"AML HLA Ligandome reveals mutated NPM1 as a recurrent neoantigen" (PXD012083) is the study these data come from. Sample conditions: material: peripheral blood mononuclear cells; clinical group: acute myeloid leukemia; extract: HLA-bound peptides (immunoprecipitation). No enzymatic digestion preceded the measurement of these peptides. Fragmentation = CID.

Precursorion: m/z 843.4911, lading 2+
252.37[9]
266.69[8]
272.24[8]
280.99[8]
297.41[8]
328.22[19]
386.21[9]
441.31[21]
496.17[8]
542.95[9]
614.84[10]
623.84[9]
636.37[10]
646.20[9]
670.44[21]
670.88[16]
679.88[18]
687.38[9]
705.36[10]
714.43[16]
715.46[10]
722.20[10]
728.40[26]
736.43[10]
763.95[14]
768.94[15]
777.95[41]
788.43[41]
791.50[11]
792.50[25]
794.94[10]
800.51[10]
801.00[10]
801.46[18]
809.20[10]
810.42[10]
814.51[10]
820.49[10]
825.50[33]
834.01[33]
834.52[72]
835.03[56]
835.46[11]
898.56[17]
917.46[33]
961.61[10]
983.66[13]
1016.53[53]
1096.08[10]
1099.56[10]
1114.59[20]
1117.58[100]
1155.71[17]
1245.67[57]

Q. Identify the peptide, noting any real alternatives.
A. TLLIKTVETRDGQVI (almost certain, 99%)

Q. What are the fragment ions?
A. 328.22 b3, 386.21 y7-NH3²⁺, 441.31 b4, 670.44 b6, 670.88 y12-H2O²⁺, 679.88 y12²⁺, 687.38 y6, 728.40 b13²⁺, 736.43 y13²⁺, 768.94 b14-H2O²⁺, 777.95 b14²⁺, 788.43 y7, 898.56 b8, 917.46 y8, 1016.53 y9, 1099.56 y10-H2O, 1117.58 y10, 1155.71 b10, 1245.67 y11

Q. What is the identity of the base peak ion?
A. You are looking at y10 at m/z 1117.58, which corresponds to the last 10 residues (TVETRDGQVI), charge 1+.